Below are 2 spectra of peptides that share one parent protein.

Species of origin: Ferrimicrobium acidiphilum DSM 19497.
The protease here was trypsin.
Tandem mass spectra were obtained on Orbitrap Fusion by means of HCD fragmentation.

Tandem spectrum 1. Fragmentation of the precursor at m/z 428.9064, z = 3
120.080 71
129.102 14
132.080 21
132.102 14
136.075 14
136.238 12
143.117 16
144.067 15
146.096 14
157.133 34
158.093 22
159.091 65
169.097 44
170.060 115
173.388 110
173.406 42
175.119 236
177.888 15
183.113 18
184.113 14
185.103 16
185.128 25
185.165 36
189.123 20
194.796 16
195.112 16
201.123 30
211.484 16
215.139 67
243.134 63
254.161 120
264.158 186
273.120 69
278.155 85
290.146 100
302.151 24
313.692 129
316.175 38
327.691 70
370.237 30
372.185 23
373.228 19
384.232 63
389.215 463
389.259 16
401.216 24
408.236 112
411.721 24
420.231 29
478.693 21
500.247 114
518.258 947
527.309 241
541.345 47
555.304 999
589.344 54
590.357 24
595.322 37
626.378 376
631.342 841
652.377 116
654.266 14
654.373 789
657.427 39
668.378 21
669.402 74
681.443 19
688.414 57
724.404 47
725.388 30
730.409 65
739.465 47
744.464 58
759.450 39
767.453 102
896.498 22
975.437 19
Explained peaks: 175.119: y1 +R, 290.146: y2 +D, 389.215: y3 +V, 195.112: y3++, 518.258: y4 +E, 631.342: y5 +L, 316.175: y5++, 730.409: y6 +V, 254.161: b2 +PR, 408.236: b4 +PG, 555.304: b5 +F, 278.155: b5++, 654.373: b6 +V, 327.691: b6++, 767.453: b7 +L, 384.232: b7++, 896.498: b8 +E, 158.093: y1-NH3, 273.120: y2-NH3, 372.185: y3-NH3, 500.247: y4-H2O, 527.309: a5, 626.378: a6, 739.465: a7, 215.139: internal LE-CO, 243.134: internal LE, 302.151: internal PGF, 401.216: internal PGFV, 120.080: F immonium
Rank 1: PRPGFVLEVDR (confident, 99%)

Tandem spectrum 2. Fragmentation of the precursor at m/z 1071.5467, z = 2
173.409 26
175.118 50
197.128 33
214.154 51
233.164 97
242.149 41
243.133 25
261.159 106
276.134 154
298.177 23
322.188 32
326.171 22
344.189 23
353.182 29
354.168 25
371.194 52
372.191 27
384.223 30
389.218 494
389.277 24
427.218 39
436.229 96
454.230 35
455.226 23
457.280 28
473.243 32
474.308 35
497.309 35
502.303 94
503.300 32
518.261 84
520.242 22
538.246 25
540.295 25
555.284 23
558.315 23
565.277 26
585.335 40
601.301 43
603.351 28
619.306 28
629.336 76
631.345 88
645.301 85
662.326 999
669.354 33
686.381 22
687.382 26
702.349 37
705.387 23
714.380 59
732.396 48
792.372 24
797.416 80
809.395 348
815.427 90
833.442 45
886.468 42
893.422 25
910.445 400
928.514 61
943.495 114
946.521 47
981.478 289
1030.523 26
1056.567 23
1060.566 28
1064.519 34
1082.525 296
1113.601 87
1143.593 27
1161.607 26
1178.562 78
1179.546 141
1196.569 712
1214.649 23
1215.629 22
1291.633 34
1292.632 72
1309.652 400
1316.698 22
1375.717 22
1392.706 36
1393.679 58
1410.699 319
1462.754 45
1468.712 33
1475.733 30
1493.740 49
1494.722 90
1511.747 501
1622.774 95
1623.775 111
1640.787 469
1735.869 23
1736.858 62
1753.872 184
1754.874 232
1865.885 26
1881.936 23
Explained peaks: 175.118: y1 +R, 322.188: y2 +F, 436.229: y3 +N, 565.277: y4 +E, 662.326: y5 +P, 809.395: y6 +F, 910.445: y7 +T, 981.478: y8 +A, 1082.525: y9 +T, 1196.569: y10 +N, 1309.652: y11 +L, 1410.699: y12 +T, 1511.747: y13 +T, 1640.787: y14 +E, 1753.872: y15 +I, 1881.936: y16 +Q, 261.159: b2 +IF, 389.218: b3 +Q, 502.303: b4 +I, 631.345: b5 +E, 732.396: b6 +T, 833.442: b7 +T, 946.521: b8 +L, 1060.566: b9 +N, 1161.607: b10 +T, 645.301: y5-NH3, 792.372: y6-NH3, 893.422: y7-NH3, 1064.519: y9-H2O, 1178.562: y10-H2O, 1179.546: y10-NH3, 1291.633: y11-H2O, 1292.632: y11-NH3, 1393.679: y12-NH3, 1493.740: y13-H2O, 1494.722: y13-NH3, 1622.774: y14-H2O, 1623.775: y14-NH3, 1735.869: y15-H2O, 1736.858: y15-NH3, 372.191: b3-NH3, 714.380: b6-H2O, 815.427: b7-H2O, 928.514: b8-H2O, 1143.593: b10-H2O, 1214.649: b11-H2O, 1215.629: b11-NH3, 1462.754: b13-H2O, 233.164: a2, 474.308: a4, 603.351: a5, 214.154: internal QI-CO, 242.149: internal QI, 243.133: internal IE, 276.134: internal FQ, 353.182: internal QIE-H2O, 371.194: internal QIE, 518.261: internal FQIE, 1754.874: y15 iso1
Rank 1: IFQIETTLNTATFPENFR (confident, 99%)

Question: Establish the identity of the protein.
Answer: LarA-like N-terminal domain-containing protein (FEAC_14380, A0A0D8FUL5).

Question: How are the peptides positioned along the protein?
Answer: PRPGFVLEVDR (2-12), IFQIETTLNTATFPENFR (254-271).

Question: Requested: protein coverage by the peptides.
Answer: Residue count: 29 covered of 528 total (5%).